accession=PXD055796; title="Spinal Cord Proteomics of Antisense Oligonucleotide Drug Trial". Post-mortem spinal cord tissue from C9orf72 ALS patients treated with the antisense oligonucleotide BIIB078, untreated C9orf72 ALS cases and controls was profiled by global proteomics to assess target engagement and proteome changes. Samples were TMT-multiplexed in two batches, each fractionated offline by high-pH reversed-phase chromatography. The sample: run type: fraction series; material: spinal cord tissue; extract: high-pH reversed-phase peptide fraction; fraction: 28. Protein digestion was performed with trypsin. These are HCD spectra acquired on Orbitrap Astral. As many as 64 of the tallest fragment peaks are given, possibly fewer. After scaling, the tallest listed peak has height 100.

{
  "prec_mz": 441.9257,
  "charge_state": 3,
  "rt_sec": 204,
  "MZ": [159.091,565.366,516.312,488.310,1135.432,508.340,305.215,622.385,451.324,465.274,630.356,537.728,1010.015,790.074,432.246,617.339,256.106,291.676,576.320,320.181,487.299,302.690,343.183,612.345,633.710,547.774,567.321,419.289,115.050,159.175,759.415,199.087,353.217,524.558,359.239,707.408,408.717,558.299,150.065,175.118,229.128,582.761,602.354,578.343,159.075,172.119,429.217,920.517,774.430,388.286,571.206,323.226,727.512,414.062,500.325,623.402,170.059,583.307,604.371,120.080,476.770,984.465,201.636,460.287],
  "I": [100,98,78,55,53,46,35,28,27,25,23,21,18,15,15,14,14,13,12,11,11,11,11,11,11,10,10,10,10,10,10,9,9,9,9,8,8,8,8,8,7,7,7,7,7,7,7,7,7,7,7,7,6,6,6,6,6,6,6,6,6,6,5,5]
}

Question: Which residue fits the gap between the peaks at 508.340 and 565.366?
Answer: The match is glycine (G): gap 57.026, residue mass 57.021.

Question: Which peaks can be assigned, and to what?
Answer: 115.050 -> int. GG, 159.091 -> W immonium, 305.215 -> cleaved tag, 451.324 -> y1, 508.340 -> y2, 516.312 -> b2, 565.366 -> y3, 622.385 -> y4, 759.415 -> b4

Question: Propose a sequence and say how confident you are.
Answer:
#1 (tmtpro)-PNWGGGK(tmtpro) (0.99)

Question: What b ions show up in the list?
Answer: b2 and b4.

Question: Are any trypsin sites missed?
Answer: No site was missed.

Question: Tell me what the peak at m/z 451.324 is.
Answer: The identity of the m/z 451.324 peak is y1: the last residue (K), charge 1+.

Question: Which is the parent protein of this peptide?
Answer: Cysteine and glycine-rich protein 1 (CSRP1, P21291), residues 2 to 8.